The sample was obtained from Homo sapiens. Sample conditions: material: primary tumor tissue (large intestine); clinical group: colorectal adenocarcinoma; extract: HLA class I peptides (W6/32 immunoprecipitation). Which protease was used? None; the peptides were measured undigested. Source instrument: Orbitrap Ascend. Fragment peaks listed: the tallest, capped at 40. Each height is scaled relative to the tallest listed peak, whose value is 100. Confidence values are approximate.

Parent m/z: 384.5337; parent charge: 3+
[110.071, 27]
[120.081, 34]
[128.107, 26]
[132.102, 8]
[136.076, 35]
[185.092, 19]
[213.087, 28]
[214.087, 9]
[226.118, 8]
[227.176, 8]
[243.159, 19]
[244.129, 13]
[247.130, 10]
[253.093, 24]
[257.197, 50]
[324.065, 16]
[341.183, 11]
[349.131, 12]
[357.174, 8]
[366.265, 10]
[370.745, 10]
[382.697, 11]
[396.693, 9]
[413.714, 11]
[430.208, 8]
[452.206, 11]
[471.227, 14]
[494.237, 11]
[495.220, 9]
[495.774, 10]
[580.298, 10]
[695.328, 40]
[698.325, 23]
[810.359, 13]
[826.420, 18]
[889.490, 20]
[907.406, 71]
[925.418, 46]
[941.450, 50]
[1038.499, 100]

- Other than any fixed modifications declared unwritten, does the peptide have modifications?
  Nope.

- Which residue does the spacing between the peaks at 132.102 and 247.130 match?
  A gap of 115.028 fits aspartate (D), residue mass 115.027.

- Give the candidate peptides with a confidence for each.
  LPDKWQHDL 99%

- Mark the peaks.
  y1 (132.102) | y2 (247.130) | y5 (698.325) | y6 (826.420) | y6++ (413.714) | y7 (941.450) | y7++ (471.227) | y8 (1038.499) | y4-H2O (494.237) | y4-NH3 (495.220) | int. PDK (341.183) | int. DKW (430.208) | int. WQH (452.206) | int. KWQH (580.298) | Imm-H (110.071)

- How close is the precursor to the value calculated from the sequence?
  The m/z calculates to 384.5330, so the error is +1.9 ppm.

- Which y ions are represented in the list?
  y1, y2, y5, y6, y7 and y8.

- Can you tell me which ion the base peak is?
  The signal at m/z 1038.499 corresponds to y8, namely the last 8 residues (PDKWQHDL), charge 1+.